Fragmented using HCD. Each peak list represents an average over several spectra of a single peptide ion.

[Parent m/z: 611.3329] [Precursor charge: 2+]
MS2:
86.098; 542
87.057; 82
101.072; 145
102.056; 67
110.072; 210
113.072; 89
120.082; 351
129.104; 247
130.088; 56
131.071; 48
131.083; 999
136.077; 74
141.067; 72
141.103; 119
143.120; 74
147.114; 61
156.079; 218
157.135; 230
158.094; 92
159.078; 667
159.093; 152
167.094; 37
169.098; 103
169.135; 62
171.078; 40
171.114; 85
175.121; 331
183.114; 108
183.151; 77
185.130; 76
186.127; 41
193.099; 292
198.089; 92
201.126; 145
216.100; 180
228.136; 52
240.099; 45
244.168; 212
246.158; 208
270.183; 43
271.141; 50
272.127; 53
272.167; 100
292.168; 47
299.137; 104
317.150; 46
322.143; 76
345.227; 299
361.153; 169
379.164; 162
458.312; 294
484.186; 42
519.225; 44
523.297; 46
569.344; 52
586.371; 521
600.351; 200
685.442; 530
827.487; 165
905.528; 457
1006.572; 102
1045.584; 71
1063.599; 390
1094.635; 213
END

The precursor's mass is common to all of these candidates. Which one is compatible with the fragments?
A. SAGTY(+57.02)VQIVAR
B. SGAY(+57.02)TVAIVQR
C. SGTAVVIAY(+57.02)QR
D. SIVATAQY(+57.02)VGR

SAGTY(+57.02)VQIVAR, option A.

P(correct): 99%
Peaks accounted for: 175.121 = y1 +R, 246.158 = y2 +A, 345.227 = y3 +V, 458.312 = y4 +I, 586.371 = y5 +Q, 685.442 = y6 +V, 905.528 = y7 +Y(+57.02), 1006.572 = y8 +T, 1063.599 = y9 +G, 159.078 = b2 +SA, 216.100 = b3 +G, 317.150 = b4 +T, 158.094 = y1-NH3, 569.344 = y5-NH3, 1045.584 = y9-H2O, 523.297 = y9-H2O 2+, 141.067 = b2-H2O, 198.089 = b3-H2O, 299.137 = b4-H2O, 519.225 = b5-H2O, 131.083 = a2, 143.120 = VA-CO internal, 171.114 = VA internal, 228.136 = VQ internal, 322.143 = TY(+57.02) internal, 361.153 = GTY(+57.02)-H2O internal, 379.164 = GTY(+57.02) internal, 86.098 = imm. L/I, 101.072 = imm. Q, 136.077 = imm. Y